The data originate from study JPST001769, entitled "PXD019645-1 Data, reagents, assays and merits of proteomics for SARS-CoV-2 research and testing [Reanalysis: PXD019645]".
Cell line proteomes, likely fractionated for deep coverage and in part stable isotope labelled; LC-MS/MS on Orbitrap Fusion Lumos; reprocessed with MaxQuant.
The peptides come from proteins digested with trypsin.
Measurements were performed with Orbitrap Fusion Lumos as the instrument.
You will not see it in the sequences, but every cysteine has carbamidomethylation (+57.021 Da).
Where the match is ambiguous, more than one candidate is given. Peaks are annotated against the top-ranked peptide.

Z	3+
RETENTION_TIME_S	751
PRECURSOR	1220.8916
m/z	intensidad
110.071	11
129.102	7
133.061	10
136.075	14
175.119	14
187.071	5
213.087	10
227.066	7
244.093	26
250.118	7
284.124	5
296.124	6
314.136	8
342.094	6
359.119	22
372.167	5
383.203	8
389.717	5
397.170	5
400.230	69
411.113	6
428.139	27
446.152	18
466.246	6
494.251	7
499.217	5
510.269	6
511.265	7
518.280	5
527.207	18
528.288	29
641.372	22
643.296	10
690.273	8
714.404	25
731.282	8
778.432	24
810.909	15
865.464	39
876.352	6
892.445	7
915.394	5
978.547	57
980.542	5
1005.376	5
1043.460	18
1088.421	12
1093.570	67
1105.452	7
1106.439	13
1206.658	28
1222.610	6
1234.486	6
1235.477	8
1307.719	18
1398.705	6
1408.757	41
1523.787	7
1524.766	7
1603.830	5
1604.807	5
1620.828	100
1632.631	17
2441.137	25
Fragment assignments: 1620.828 = y14; 400.230 = y3; 1093.570 = y9; 978.547 = y8; 1408.757 = y12; 865.464 = y7; 528.288 = y4; 1206.658 = y10; 428.139 = b4-H2O; 244.093 = b2; 778.432 = y6; 359.119 = b3; 641.372 = y5; 1307.719 = y11; 527.207 = b5-H2O; 446.152 = b4; 1632.631 = b15-H2O; 810.909 = y14^2; 136.075 = immonium Y; 175.119 = y1; 1088.421 = b10-NH3; 110.071 = immonium H; 643.296 = PDTTID internal; 213.087 = PD internal; 314.136 = PDT internal; 731.282 = b7; 383.203 = y3-NH3; 511.265 = y4-NH3; 227.066 = b2-NH3; 1105.452 = b10; 892.445 = y15^2; 1523.787 = y13; 1234.486 = b11; 342.094 = b3-NH3; 296.124 = PDT-H2O internal; 389.717 = y6^2; 187.071 = GE internal
Interpretation: DQDSVGEMKDEGEETLNYPDTTIDLSHLQPQR, 0.99
Formula: C152H238N42O61S
Theoretical neutral mass: 3659.6533 Da